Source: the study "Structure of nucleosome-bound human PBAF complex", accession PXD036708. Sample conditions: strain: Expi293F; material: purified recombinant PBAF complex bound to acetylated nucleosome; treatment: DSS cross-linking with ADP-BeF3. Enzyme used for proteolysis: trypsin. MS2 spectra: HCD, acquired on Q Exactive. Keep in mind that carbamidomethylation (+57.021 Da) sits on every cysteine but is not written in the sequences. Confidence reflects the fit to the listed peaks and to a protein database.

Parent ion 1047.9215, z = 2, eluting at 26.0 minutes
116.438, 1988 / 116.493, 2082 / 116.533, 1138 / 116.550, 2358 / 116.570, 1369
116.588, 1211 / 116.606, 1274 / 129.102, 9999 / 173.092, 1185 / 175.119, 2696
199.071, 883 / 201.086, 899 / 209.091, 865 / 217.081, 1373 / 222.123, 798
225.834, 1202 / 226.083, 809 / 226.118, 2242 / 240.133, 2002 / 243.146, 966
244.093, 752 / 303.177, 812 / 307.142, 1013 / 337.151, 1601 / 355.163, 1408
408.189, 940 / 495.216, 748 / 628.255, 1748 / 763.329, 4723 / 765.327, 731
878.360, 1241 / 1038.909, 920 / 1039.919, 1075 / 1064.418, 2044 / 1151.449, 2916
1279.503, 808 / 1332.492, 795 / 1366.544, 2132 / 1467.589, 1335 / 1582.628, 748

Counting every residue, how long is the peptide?
19 residues long.

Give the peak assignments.
175.119 y1 +R
303.177 y2 +Q
763.329 y6
878.360 y7 +D
1064.418 y9 +GE
1151.449 y10 +S
1279.503 y11 +Q
1366.544 y12 +S
1467.589 y13 +T
1582.628 y14 +D
240.133 b2 +[-17.0265]-QK
355.163 b3 +D
628.255 b6 +GTD
222.123 b2-H2O
337.151 b3-H2O
495.216 b5-H2O
1038.909 precursor-H2O 2+
199.071 TD-H2O internal
217.081 TD internal

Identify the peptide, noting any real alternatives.
1) [-17.0265]-QKDGTDTSQSGEDGGCWQR (almost certain, 99%)